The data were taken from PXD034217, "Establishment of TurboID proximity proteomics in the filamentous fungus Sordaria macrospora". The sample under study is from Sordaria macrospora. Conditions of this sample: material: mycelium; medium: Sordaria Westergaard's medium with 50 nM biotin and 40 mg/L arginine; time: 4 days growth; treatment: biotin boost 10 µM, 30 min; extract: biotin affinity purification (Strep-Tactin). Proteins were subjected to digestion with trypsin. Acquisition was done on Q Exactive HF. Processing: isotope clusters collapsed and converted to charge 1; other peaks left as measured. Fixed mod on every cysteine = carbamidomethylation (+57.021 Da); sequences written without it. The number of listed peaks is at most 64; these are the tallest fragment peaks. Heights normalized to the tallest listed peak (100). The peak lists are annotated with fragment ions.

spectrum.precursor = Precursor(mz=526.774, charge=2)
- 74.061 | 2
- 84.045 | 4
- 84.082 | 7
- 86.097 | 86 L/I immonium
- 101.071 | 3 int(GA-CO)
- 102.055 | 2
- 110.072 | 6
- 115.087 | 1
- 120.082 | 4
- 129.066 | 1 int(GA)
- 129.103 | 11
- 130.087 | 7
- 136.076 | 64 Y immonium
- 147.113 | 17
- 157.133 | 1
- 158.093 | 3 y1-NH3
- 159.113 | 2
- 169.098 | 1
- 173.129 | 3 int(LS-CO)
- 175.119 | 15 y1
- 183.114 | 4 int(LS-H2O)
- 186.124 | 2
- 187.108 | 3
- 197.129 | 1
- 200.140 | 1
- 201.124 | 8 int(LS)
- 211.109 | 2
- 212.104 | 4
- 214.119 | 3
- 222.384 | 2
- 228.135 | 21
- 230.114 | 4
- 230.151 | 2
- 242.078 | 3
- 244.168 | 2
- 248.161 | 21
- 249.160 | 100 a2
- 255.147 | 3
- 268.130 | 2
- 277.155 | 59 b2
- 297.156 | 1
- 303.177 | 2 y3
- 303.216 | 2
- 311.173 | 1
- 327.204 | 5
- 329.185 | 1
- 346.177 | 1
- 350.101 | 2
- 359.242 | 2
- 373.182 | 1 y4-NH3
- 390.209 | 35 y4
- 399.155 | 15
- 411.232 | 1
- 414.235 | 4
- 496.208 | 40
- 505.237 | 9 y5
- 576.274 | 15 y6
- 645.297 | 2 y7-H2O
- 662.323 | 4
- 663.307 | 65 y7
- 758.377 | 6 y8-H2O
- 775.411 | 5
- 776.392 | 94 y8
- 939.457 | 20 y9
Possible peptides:
- IYLSAN(+0.98)SGAR	99%
Mods: deamidation on N6; Elemental formula: C45H73N13O16; Calculated mass: 1051.5298 Da; Bond coverage: 8 of 9; Organism: Sordaria macrospora; Precursor neutral mass: 1051.533 Da; Order taken from the database: G8-A9